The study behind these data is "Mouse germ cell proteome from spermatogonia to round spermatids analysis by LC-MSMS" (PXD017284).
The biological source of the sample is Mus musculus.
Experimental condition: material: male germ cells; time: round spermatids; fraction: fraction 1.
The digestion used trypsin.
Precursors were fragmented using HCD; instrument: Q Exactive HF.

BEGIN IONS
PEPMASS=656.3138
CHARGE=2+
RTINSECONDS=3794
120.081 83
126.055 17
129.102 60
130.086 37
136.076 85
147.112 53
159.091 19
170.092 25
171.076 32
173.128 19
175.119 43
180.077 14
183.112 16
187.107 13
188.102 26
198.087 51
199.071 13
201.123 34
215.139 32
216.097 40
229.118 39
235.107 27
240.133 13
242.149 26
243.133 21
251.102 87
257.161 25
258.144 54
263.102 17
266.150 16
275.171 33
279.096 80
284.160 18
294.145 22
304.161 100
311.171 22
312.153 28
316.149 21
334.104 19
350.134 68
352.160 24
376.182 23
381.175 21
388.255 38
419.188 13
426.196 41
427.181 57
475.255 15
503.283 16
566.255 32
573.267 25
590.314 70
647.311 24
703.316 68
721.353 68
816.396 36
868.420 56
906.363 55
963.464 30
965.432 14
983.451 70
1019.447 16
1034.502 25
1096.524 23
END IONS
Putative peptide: QSIDFMSDLQK
Confidence: almost certain, 99%
Monoisotopic mass: 1310.6177 Da | Explained intensity: 57% | Bond coverage: 9 of 10 | Protein match: Bromodomain-containing protein 7 (Brd7, O88665) | Order taken from the database: Q1-S2
Interpreted peaks: 120.081 -> Imm-F | 129.102 -> y(1)-H2O | 130.086 -> y(1)-NH3 | 147.112 -> y(1) | 173.128 -> int(SI-CO) | 183.112 -> int(SI-H2O) | 188.102 -> a(2) | 198.087 -> b(2)-H2O | 199.071 -> b(2)-NH3 | 201.123 -> int(SI) | 216.097 -> b(2) | 229.118 -> int(ID) | 235.107 -> int(DF-CO) | 242.149 -> int(LQ) | 257.161 -> y(2)-H2O | 258.144 -> y(2)-NH3 | 263.102 -> int(DF) | 275.171 -> y(2) | 311.171 -> b(3)-H2O | 312.153 -> b(3)-NH3 | 316.149 -> int(SID) | 334.104 -> int(MSD) | 388.255 -> y(3) | 426.196 -> b(4)-H2O | 427.181 -> b(4)-NH3 | 503.283 -> y(4) | 573.267 -> b(5)-H2O | 590.314 -> y(5) | 647.311 -> parent-H2O²⁺ | 721.353 -> y(6) | 868.420 -> y(7) | 906.363 -> b(8)-H2O | 965.432 -> y(8)-H2O | 983.451 -> y(8) | 1019.447 -> b(9)-H2O | 1096.524 -> y(9)
Another precursor seems to contribute: DYAFIHFDER/2 at m/z 656.80, with 175.119 -> y(1) | 279.096 -> b(2) | 304.161 -> y(2) | 350.134 -> b(3) | 419.188 -> y(3) | 566.255 -> y(4) | 703.316 -> y(5) | 816.396 -> y(6) | 963.464 -> y(7) | 1034.502 -> y(8)